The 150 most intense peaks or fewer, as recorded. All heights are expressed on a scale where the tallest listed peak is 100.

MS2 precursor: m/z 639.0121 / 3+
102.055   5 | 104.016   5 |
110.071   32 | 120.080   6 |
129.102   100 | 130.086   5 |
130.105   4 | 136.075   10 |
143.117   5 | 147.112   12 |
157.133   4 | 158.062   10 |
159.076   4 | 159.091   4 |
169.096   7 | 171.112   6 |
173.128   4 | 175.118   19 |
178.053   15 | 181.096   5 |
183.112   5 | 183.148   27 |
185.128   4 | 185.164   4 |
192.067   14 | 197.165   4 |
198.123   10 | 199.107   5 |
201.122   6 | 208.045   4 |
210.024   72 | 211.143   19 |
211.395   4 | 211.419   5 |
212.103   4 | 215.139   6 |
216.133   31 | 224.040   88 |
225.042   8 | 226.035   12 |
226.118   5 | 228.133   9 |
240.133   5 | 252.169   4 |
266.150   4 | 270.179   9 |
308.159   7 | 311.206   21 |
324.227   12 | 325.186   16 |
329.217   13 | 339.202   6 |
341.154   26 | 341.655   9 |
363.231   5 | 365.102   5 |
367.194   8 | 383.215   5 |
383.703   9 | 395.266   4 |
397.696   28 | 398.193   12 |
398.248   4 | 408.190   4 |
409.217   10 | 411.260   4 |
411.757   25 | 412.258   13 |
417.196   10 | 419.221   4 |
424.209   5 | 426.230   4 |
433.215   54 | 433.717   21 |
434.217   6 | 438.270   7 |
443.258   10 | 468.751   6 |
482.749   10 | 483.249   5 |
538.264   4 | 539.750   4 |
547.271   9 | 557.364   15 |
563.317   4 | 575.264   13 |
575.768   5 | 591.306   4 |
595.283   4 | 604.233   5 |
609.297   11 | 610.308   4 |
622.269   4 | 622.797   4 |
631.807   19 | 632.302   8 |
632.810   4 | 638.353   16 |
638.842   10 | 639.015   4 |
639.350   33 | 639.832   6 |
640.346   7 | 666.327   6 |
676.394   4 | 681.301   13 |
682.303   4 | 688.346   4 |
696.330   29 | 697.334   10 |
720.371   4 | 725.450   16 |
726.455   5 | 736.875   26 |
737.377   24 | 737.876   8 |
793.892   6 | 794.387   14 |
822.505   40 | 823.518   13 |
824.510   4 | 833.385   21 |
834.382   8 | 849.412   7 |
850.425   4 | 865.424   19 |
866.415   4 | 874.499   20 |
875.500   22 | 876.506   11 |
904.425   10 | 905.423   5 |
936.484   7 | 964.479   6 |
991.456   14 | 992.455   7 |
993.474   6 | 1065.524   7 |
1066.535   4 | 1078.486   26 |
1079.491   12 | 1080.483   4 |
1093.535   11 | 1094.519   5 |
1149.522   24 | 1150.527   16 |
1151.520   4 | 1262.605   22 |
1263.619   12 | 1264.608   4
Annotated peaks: y1 (175.118), y3 (409.217), y4 (538.264), y5 (609.297), y6 (696.330), y7 (833.385), y7²⁺ (417.196), y8 (904.425), y9 (991.456), y10 (1078.486), y10²⁺ (539.750), y11 (1149.522), y11²⁺ (575.264), y12 (1262.605), y12²⁺ (631.807), y13²⁺ (688.346), y14²⁺ (736.875), y15²⁺ (793.892), b2 (216.133), b3 (329.217), b4 (443.258), y7-H2O²⁺ (408.190), y12-H2O²⁺ (622.797), b2-H2O (198.123), b2-NH3 (199.107), b3-H2O (311.206), b4-NH3 (426.230), internal PIL (324.227), internal LNP (325.186), internal PILA (395.266), internal LNPI (438.270), E immonium (102.055), H immonium (110.071), Y immonium (136.075), y11²⁺ 13C (575.768), y6 13C (697.334), y14²⁺ 13C (737.377), y14²⁺ 13C2 (737.876), y7 13C (834.382), y8 13C (905.423), y9 13C (992.455), y10 13C (1079.491), y11 13C (1150.527), y11 13C2 (1151.520), y12 13C (1263.619)
Proposed sequence: SKLNPILASSAHSAEAYR (prob. 0.90)
Modifications: none | Formula: C83H135N25O27 | Monoisotopic mass: 1913.9959 Da | Intensity explained: 32% | Bonds covered: 15 of 17 | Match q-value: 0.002 | Order not fixed by the main ion series: S1-K2, A16-Y17
Another precursor seems to contribute: TGNRHDLAVEPPAPTVLK [z=3] - y1 (147.112), b2 (159.076), y5 (557.364), b6 (681.301), y7 (725.450), b7 (794.387), y8 (822.505), b8 (865.424), b10 (1093.535)

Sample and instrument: The proteins were cleaved with trypsin. MS/MS acquired on Q Exactive HF.